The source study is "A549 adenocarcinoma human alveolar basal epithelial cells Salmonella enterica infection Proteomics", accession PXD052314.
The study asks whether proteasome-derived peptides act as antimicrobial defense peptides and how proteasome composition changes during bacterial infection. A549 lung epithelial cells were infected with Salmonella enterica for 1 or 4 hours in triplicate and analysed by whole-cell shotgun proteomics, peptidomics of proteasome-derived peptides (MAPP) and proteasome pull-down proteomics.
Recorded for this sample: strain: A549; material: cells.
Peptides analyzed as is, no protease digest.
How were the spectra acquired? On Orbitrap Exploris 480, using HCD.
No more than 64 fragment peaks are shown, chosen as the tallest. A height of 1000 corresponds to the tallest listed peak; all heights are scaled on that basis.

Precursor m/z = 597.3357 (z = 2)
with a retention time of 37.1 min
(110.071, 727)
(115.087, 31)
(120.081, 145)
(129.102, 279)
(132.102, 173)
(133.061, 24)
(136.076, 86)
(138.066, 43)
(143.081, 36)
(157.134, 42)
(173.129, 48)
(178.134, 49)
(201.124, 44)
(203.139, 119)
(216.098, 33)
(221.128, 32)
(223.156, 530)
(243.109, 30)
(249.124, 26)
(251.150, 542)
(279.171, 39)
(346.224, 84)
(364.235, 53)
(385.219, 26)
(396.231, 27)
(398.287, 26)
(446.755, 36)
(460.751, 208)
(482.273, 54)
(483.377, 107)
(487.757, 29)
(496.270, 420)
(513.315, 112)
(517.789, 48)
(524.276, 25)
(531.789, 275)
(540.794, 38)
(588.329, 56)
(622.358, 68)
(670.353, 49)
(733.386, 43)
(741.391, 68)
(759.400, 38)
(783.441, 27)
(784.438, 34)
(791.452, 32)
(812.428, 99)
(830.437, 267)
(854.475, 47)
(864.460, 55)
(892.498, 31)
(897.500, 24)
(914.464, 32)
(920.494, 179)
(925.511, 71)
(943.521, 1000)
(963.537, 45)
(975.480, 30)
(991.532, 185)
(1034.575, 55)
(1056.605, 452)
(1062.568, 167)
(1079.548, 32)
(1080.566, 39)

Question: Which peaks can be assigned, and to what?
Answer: y1 +I = 132.102; y2 +A = 203.139; y7 = 759.400; y8 +A = 830.437; y9 +I = 943.521; y10 +L = 1056.605; b2 +HL = 251.150; b3 +I = 364.235; b7 = 791.452; b7++ = 396.231; b8 +E = 920.494; b8++ = 460.751; b9 +A = 991.532; b9++ = 496.270; b10 +A = 1062.568; b10++ = 531.789; y7-H2O = 741.391; y8-H2O = 812.428; y9-H2O = 925.511; b3-H2O = 346.224; b9-NH3++ = 487.757; a2 = 223.156; a8 = 892.498; a9 = 963.537; a10 = 1034.575; parent-H2O++ = 588.329; int. AA-CO = 115.087; int. AA = 143.081; imm H = 110.071

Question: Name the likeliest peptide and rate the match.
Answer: HLIAREAEAAI (confidence 0.99)

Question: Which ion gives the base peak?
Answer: The identity of the m/z 943.521 peak is y9: the last 9 residues (IAREAEAAI), charge 1+.

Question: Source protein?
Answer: Pyruvate kinase PKM (PKM, P14618, Homo sapiens), residues 379 to 389.

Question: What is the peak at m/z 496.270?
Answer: What appears at m/z 496.270 is b9++, namely the first 9 residues (HLIAREAEA), charge 2+.